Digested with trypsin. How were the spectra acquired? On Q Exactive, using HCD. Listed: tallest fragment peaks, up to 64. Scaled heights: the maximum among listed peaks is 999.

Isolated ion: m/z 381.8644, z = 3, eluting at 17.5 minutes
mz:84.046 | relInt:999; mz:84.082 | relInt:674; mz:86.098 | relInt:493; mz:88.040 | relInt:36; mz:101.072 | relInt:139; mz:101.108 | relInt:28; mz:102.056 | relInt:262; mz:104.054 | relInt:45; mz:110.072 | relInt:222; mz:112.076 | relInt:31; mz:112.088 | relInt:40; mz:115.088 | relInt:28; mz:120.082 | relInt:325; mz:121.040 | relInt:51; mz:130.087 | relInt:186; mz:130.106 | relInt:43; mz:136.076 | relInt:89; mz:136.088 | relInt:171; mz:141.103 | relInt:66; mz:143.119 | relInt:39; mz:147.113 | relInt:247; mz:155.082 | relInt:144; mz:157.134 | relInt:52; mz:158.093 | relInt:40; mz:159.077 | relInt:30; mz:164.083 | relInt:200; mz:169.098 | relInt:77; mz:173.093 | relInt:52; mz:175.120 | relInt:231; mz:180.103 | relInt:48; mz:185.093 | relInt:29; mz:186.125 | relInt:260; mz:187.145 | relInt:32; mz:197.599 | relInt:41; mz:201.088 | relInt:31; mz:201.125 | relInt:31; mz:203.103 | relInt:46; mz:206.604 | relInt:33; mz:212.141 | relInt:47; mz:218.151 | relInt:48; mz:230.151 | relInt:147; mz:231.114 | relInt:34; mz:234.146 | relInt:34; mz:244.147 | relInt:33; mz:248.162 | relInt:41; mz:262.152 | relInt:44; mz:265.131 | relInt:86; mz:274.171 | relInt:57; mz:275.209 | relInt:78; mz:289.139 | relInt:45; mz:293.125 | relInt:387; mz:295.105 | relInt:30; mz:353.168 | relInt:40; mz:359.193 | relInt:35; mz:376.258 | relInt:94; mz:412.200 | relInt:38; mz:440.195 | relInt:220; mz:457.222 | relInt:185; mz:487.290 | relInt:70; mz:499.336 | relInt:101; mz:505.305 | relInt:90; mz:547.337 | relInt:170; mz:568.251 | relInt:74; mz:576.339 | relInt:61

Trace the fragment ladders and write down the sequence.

A precursor at m/z 381.8644 with charge 3+ means a neutral mass of 1142.571 Da.

We read the y series from the C-terminus, starting from water plus a proton (19.018):
y1 147.113: +128.095 = K
y2 275.209: +128.096 = K
y3 376.258: +101.049 = T
y4 505.305: +129.047 = E
y5 576.339: +71.034 = A
MH+ exceeds the last y ion by 567.24, corresponding to a gap, not read here

In the b series, reading runs from the N-terminus and begins at a proton (1.007):
b1 164.083: +163.076 = perhaps Y
b2 293.125: +129.042 = E
b3 440.195: +147.070 = F
b4 568.251: +128.056 = Q

So far the sequence reads [163.076]EFQAETKK, with masses in place of the unread parts.

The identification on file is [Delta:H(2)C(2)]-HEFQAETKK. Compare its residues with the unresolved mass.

163.076 Da is [Delta:H(2)C(2)]-H, whose residues add up to 163.075.
Whole peptide: calculated 1142.572 Da, measured 1142.571.

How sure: 0.85
Fragment ions: Imm-E-H2O (84.05), Imm-K-NH3 (84.08), Imm-Q (101.07), Imm-K (101.11), Imm-E (102.06), Imm-H (110.07), Imm-F (120.08), y1-NH3 (130.09), a1 (136.09), y1 (147.11), b1 (164.08), y4-H2O 2+ (244.15), a2 (265.13), y2 (275.21), b2 (293.13), int ETK (359.19), y3 (376.26), a3 (412.20), b3 (440.20), y4-H2O (487.29), y4 (505.31), b4 (568.25), y5 (576.34)